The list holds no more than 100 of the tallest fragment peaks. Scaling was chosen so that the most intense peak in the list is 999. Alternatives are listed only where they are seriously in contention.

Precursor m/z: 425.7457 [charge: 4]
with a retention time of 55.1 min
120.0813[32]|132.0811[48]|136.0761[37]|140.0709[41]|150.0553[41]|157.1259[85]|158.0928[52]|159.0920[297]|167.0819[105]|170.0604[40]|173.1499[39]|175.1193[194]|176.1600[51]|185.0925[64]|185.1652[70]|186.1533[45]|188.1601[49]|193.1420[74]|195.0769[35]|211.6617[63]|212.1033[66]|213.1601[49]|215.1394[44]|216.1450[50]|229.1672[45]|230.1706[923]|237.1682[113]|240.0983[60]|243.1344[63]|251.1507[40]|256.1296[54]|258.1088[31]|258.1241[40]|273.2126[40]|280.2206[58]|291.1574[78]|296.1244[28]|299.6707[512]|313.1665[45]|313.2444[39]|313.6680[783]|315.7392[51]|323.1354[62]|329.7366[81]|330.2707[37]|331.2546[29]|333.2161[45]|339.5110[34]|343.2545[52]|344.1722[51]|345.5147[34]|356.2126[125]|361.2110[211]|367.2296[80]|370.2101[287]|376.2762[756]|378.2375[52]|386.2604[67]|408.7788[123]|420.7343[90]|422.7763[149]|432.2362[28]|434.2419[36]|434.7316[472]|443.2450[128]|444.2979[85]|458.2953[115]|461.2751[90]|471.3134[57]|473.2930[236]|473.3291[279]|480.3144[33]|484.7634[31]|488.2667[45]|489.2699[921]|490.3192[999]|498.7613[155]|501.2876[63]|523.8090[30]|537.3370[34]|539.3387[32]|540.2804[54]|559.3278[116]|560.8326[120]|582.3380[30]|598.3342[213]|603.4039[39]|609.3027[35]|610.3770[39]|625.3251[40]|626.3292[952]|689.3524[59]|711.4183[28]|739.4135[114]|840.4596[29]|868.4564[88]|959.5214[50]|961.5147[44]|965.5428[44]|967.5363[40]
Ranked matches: {"[+229.1629]-MQHLEQTLNK[+229.1629]": 0.99}
PTMs: a TMT 6/10/11-plex tag on the N-terminus and a TMT 6/10/11-plex tag on K10
Formula: C68[13C]8H128N18[15N]2O21S
Calculated mass: 1698.9493 Da
Precursor error: +2.6 ppm
Observed mass: 1698.954 Da
Order taken from the database: none
Identified fragments: internal TL at 215.1394 | whole tag at 230.1706 | internal EQ-18 at 240.0983 | internal LE at 243.1344 | internal HL at 251.1507 | internal EQ at 258.1088 | b3^2 at 313.6680 | a1 at 333.2161 | b1 at 361.2110 | b4^2 at 370.2101 | y1 at 376.2762 | b5^2 at 434.7316 | a2 at 461.2751 | y2-17 at 473.2930 | b2 at 489.2699 | y2 at 490.3192 | b6^2 at 498.7613 | b7-18^2 at 540.2804 | a3 at 598.3342 | y3 at 603.4039 | b3-17 at 609.3027 | b3 at 626.3292 | a4 at 711.4183 | b4 at 739.4135 | a5 at 840.4596 | b5 at 868.4564

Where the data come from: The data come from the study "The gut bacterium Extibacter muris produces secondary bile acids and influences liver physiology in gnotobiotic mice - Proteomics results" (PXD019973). The sample analysed here came from Mus musculus. Mice were colonized from birth with the minimal microbiota Oligo-MM with or without Extibacter muris and fed a low-fat or high-fat diet for eight weeks. Liver proteomes were measured by TMT-labelled untargeted proteomics to assess the effect of E. muris colonization. Sample conditions: material: liver. Digestion was done with trypsin. MS/MS acquired on Q Exactive HF.